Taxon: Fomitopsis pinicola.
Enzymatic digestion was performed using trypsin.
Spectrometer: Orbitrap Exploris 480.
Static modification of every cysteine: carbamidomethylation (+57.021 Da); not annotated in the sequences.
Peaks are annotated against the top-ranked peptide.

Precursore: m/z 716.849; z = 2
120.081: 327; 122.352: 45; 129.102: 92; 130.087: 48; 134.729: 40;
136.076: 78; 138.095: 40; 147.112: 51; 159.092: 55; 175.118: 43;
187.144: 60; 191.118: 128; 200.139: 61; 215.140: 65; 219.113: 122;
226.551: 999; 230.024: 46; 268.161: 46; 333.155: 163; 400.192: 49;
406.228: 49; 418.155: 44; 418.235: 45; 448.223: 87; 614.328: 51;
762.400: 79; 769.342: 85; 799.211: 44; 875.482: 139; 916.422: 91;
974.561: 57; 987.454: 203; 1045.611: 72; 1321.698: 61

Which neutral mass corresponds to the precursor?
The neutral mass is 1431.683 Da, from (m/z − 1.00728) × 2.

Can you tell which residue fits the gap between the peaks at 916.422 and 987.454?
A residue mass of 71.037, that of alanine (A), matches the observed gap of 71.032.

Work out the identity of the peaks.
y1 at 147.112, y3 at 448.223, y6 at 769.342, y7 at 916.422, y8 at 987.454, b2 at 219.113, b3 at 333.155, y1-18 at 129.102, y1-17 at 130.087, a2 at 191.118, imm F at 120.081, imm W at 159.092

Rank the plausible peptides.
FANIAFSSFWDK (very strong, 99%)

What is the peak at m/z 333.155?
Identity of m/z 333.155: b3 - the first 3 residues (FAN), charge 1+.

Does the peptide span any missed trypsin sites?
None were missed.

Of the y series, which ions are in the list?
y1, y3, y6, y7 and y8.

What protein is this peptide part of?
Glucose-6-phosphate 1-dehydrogenase (DAEQUDRAFT_192566, A0A165U5I0, Daedalea quercina), residues 218 to 229 (not unique: other genes encoding it, 1).